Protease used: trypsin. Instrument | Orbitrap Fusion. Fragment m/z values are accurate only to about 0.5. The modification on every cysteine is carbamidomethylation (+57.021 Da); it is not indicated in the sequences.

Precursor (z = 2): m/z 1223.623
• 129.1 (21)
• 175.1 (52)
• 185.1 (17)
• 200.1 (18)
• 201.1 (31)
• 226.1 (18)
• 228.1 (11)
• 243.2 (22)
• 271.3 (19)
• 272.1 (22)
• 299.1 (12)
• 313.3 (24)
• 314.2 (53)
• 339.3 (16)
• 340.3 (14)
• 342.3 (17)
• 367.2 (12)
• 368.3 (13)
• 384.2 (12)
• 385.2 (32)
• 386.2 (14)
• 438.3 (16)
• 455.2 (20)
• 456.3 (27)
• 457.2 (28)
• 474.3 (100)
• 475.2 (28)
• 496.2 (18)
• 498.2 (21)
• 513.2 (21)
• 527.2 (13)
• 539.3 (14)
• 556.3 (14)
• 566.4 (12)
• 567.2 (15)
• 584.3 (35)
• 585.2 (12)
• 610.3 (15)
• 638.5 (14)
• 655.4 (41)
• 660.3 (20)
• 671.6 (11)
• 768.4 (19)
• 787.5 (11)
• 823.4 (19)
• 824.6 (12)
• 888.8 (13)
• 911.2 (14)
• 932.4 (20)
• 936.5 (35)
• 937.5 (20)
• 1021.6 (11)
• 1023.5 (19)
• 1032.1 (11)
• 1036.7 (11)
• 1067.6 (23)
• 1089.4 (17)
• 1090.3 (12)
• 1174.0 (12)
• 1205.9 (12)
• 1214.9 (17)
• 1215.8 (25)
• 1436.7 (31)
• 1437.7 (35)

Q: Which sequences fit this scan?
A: AELAQAALNKPSNSDIYSVPMAR
Reliability: 99%
Other contenders: none in contention

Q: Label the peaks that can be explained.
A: [(175.1, "y1"), (201.1, "b2"), (228.1, "y2-H2O"), (314.2, "b3"), (367.2, "b4-H2O"), (385.2, "b4"), (456.3, "y4-H2O"), (457.2, "y4-NH3"), (474.3, "y4"), (475.2, "y4 isotope"), (496.2, "b5-NH3"), (513.2, "b5"), (556.3, "a6 or y5-NH3"), (566.4, "b6-H2O"), (567.2, "b6-NH3"), (584.3, "b6"), (585.2, "b6 isotope"), (638.5, "b7-NH3"), (655.4, "b7"), (660.3, "y6"), (768.4, "b8"), (823.4, "y7"), (824.6, "y7 isotope"), (936.5, "y8"), (937.5, "y8 isotope"), (1214.9, "p-H2O^2"), (1436.7, "y13")]

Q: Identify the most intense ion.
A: m/z 474.3 = y4; the last 4 residues (PMAR), charge 1+.